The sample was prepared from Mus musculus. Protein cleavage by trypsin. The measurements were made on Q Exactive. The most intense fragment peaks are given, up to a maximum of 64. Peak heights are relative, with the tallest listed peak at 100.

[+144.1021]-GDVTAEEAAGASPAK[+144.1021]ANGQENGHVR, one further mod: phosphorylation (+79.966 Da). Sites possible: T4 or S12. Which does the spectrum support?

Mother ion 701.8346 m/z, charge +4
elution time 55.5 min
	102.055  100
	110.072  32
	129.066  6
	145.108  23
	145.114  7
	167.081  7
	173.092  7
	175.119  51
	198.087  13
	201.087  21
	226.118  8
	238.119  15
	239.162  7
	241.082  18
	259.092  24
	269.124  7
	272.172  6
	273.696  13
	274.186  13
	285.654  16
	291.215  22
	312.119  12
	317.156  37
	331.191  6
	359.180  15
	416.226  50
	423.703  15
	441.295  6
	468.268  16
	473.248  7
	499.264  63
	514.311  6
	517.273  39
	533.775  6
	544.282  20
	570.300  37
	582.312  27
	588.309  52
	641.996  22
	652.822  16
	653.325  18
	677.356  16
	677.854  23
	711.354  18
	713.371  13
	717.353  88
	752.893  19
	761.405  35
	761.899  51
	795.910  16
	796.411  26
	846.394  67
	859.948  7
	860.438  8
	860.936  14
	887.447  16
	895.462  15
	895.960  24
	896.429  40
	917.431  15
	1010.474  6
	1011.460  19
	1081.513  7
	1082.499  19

With the modification on S12 there is a fit to b5 at 588.309, b6 at 717.353 and b7 at 846.394; with it on T4 there is not. Position of the modification: S12. Written out: [+144.1021]-GDVTAEEAAGAS[+79.9663]PAK[+144.1021]ANGQENGHVR.

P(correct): 0.99
Peak identities: imm E at 102.055 | imm H at 110.072 | int(AG) at 129.066 | tag ion at 145.108 | int(TA) at 173.092 | y1 at 175.119 | int(AE) at 201.087 | int(EE-H2O) at 241.082 | int(EE) at 259.092 | y2 at 274.186 | b2 at 317.156 | b3 at 416.226 | int(PAK[+144.1021]) at 441.295 | y4 at 468.268 | b4-H2O at 499.264 | b4 at 517.273 | b5-H2O at 570.300 | y5 at 582.312 | b5 at 588.309 | y11²⁺ at 677.356 | y11²⁺ 13C at 677.854 | y6 at 711.354 | b6 at 717.353 | y13-NH3²⁺ at 752.893 | y13²⁺ at 761.405 | y14-H3PO4²⁺ at 795.910 | y14-H3PO4²⁺ 13C at 796.411 | b7 at 846.394 | y16-H3PO4²⁺ at 859.948 | y17-H3PO4²⁺ at 895.462 | y17-H3PO4²⁺ 13C at 895.960 | y8 at 896.429 | b8 at 917.431 | y9 at 1010.474 | y10 at 1081.513